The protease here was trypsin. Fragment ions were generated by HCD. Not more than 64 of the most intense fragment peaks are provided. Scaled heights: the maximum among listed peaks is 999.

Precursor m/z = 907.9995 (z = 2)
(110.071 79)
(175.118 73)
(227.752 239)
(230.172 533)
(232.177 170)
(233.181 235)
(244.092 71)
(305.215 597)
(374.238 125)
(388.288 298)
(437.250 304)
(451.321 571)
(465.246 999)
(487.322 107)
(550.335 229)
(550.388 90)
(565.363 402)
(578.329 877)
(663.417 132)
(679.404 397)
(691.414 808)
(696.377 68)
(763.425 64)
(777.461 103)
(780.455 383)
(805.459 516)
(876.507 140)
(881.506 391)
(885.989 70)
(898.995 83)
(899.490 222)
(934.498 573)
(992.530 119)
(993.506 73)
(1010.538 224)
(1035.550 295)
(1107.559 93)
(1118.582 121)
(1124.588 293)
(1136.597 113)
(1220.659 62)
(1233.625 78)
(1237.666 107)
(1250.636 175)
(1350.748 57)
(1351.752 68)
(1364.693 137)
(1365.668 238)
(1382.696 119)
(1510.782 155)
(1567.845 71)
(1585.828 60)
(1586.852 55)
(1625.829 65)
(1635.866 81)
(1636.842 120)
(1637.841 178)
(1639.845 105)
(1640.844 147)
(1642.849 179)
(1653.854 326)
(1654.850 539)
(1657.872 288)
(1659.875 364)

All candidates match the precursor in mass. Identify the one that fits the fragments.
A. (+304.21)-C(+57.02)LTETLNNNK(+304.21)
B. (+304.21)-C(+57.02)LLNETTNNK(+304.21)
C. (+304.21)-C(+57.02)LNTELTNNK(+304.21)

Best fit: B
Matches (b and y ions) = 10 for A, 18 for B and 12 for C.

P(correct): 99%
Peak annotations: 465.246 b1+, 578.329 b2+, 691.414 b3+, 305.215 intact tag, 934.498 b5+, 451.321 y1+, 805.459 b4+, 565.363 y2+, 679.404 y3+, 881.506 y5+, 780.455 y4+, 437.250 a1+, 1035.550 b6+, 1124.588 y7+, 550.335 a2+, 1010.538 y6+, 899.490 p-NH3++, 1250.636 b8+, 1364.693 b9+, 663.417 a3+, 1118.582 b7-H2O+, 992.530 y6-H2O+, 1136.597 b7+, 1237.666 y8+, 777.461 a4+, 1107.559 y7-NH3+, 898.995 p-H2O++, 1233.625 b8-NH3+, 244.092 int. NE, 1351.752 y9+ isotope, 763.425 y4-NH3+, 1350.748 y9+